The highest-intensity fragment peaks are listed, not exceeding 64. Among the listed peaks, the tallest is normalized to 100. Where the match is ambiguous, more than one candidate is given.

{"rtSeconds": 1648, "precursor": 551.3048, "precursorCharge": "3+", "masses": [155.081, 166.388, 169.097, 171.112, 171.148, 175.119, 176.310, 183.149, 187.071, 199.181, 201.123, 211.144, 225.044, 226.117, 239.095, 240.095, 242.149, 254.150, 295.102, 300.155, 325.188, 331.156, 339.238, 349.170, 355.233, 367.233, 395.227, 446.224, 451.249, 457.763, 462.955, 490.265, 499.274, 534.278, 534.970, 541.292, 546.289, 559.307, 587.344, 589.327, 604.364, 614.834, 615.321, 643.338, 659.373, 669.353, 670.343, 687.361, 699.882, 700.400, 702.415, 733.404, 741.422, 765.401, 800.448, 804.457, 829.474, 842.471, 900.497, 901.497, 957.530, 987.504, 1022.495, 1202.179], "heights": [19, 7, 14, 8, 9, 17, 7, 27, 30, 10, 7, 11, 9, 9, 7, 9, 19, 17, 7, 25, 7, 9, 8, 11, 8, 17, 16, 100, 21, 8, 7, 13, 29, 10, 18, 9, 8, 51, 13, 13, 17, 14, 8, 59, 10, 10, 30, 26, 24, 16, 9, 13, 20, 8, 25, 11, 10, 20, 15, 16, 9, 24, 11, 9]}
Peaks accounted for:
y4-NH3++: 201.123
b3+: 254.150
a4+: 339.238
b4+: 367.233
y15+++: 499.274
y6-NH3+: 587.344
y6+: 604.364
y12++: 614.834
y13++: 643.338
y14++: 699.882
y7+: 741.422
y8+: 842.471
Ranking:
#1 VGPLGGTDITHVSTAVK: 90%
Monoisotopic mass: 1650.8941 Da
Another precursor seems to contribute: EGLLQLPSDK [z=2] - b2+ 187.071, b3+ 300.155, y3+ 349.170, y4+ 446.224, y5+ 559.307, y6+ 687.361, y7+ 800.448

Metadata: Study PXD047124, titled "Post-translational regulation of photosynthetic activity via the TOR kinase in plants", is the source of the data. The sample was taken from Nicotiana benthamiana. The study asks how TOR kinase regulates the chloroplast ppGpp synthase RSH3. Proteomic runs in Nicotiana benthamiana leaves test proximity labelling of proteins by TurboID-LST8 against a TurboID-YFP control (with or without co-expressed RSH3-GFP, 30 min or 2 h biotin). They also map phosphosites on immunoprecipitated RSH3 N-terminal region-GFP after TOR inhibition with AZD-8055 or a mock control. Conditions of this sample: material: leaf; treatment: biotin labelling; extract: streptavidin enrichment of biotinylated proteins. Protease for the digest: trypsin. Run on Q Exactive, fragmented with HCD.